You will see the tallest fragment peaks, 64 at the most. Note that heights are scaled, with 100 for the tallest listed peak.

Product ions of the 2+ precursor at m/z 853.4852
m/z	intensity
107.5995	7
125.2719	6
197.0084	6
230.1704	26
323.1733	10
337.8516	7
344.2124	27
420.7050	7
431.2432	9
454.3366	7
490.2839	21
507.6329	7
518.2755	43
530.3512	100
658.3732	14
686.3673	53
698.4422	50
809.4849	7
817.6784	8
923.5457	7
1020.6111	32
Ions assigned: y3+ at 530.3512, y5+ at 698.4422, y7+ at 923.5457, y8+ at 1020.6111, b1+ at 344.2124, b2+ at 431.2432, b3+ at 518.2755, b5+ at 686.3673, y6-NH3+ at 809.4849, a3+ at 490.2839, a5+ at 658.3732, int PPQ at 323.1733, tag ion at 230.1704
Proposed sequence: [+229.1629]-NSSPAPPQPAPGK[+229.1629]
Certainty: 99%
Lower-ranked matches: none
Modifications: a TMT 6/10/11-plex tag on the N-terminus and a TMT 6/10/11-plex tag on K13 | Formula: C70[13C]8H126N18[15N]2O22 | Matched intensity: 88% | Bonds covered: 7 of 12 | Protein match: Cyclin-dependent kinase 12 (CDK12, Q9NYV4) | Species: Homo sapiens | Neutral mass: 1704.956 Da

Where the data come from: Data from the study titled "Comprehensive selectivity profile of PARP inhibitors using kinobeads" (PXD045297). The biological source of the sample is Homo sapiens. Recorded for this sample: material: lysate mix of HEK293, K-562, HepG2 cells and placenta; method: kinobeads pull-down, TMT labelled. Proteins were proteolysed with trypsin.